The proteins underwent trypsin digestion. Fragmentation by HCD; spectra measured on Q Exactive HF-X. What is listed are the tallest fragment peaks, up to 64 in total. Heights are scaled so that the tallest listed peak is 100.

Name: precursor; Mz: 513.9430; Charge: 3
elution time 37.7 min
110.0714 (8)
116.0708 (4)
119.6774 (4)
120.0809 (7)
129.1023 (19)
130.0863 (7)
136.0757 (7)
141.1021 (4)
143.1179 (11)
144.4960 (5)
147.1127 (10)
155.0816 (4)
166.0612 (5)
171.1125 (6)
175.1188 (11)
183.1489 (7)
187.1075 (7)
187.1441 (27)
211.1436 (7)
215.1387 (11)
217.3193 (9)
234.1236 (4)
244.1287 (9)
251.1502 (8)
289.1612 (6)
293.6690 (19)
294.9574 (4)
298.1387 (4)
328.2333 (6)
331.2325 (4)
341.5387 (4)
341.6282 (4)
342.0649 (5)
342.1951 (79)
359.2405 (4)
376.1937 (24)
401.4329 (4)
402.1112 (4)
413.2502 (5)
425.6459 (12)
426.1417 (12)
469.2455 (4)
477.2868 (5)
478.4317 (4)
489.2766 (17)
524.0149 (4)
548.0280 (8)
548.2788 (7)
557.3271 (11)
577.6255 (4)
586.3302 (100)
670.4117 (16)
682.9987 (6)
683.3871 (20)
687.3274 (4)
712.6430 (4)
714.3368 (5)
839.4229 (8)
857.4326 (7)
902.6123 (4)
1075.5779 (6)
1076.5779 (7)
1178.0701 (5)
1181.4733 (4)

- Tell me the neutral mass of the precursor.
  Subtract 1.00728 from the m/z and multiply the result by 3: 1538.807 Da.

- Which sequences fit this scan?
  1. LGK(gg)EVDTPPISGGR (prob. 99%)

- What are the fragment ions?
  a2 (143.1179); b2 (171.1125); y1 (175.1188); internal-PI-CO (183.1489); internal-PI (211.1436); y3 (289.1612); y6++ (293.6690); y7++ (342.1951); y4 (376.1937); b3 (413.2502); y5 (489.2766); y6 (586.3302); y7 (683.3871); b7-H2O (839.4229); b7 (857.4326)